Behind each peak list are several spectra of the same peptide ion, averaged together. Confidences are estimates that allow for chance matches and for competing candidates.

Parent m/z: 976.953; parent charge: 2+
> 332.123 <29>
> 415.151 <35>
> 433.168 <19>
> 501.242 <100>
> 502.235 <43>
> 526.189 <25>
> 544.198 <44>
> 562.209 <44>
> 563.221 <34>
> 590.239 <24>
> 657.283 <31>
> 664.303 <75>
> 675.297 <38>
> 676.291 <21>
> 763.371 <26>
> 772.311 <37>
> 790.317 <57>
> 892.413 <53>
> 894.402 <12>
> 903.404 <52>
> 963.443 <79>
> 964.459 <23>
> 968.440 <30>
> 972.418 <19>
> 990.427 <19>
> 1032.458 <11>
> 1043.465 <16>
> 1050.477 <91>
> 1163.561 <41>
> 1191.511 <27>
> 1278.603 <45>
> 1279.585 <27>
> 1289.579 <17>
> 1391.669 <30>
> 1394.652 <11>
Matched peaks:
501.242,y4
1050.477,y9
963.443,y8
664.303,y5
790.317,b7
892.413,y7
903.404,b8
544.198,b5-H2O
562.209,b5
1163.561,y10
675.297,b6
772.311,b7-H2O
563.221,b5 M+1
657.283,b6-H2O
1391.669,y12
332.123,b3
763.371,y6
964.459,y8 M+1
676.291,b6 M+1
972.418,b9-H2O
433.168,b4
990.427,b9
1289.579,b12
1043.465,b10-H2O
1032.458,y9-H2O
Possible sequences:
1. EAMTELDLSAEVYPC(cam)PK - 99%
Mods: carbamidomethylation on C15
Formula: C84H133N19O30S2

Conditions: Material from Zea mays was analysed. MS/MS fragmentation: CID.